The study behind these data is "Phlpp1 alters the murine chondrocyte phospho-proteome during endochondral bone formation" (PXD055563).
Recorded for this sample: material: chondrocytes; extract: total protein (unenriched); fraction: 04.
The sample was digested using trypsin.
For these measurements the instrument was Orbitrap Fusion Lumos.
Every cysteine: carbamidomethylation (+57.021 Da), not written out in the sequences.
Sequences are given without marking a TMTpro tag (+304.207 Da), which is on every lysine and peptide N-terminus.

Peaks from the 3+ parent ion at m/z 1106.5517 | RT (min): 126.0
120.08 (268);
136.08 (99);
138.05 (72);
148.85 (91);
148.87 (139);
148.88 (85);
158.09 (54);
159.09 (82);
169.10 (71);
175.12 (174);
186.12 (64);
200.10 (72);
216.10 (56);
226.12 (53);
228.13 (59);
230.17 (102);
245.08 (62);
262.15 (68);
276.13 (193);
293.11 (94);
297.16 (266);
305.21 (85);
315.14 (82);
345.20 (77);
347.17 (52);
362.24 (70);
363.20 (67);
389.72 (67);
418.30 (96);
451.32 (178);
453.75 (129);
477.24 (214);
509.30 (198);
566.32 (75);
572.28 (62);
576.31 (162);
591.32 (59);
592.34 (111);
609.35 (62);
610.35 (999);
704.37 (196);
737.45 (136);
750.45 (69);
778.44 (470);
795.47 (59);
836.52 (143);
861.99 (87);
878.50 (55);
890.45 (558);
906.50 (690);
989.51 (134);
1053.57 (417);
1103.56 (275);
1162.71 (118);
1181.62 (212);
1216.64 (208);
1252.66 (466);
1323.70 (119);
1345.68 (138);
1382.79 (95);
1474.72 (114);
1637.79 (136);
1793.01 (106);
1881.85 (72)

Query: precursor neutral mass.
Result 3316.633 Da; calc: (m/z − 1.00728) × 3.

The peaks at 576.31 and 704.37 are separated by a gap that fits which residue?
The gap amounts to 128.06; the matching residue is glutamine (Q) at residue mass 128.06.

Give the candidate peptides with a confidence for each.
1. GFTPAQFQAALDEYEELNVWQVNTSR, probability 99%

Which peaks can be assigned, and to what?
120.08 immonium F, 136.08 immonium Y, 158.09 y1-NH3+, 159.09 immonium W, 169.10 internal-PA, 175.12 y1+, 200.10 internal-AQ, 216.10 internal-NT, 228.13 internal-LN, 245.08 internal-DE, 262.15 y2+, 276.13 internal-QF, 293.11 internal-EY, 297.16 internal-PAQ, 305.21 tag ion, 315.14 internal-WQ, 347.17 internal-AQF, 362.24 b1+, 363.20 y3+, 477.24 y4+, 509.30 b2+, 572.28 internal-PAQFQ, 576.31 y5+, 592.34 b3-H2O+, 610.35 b3+, 704.37 y6+, 750.45 a5+, 778.44 b5+, 878.50 a6+, 890.45 y7+, 906.50 b6+, 989.51 y8+, 1053.57 b7+, 1103.56 y9+, 1181.62 b8+, 1216.64 y10+, 1252.66 b9+, 1323.70 b10+, 1345.68 y11+, 1474.72 y12+, 1637.79 y13+, 1881.85 y15+

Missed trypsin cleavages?
No missed sites.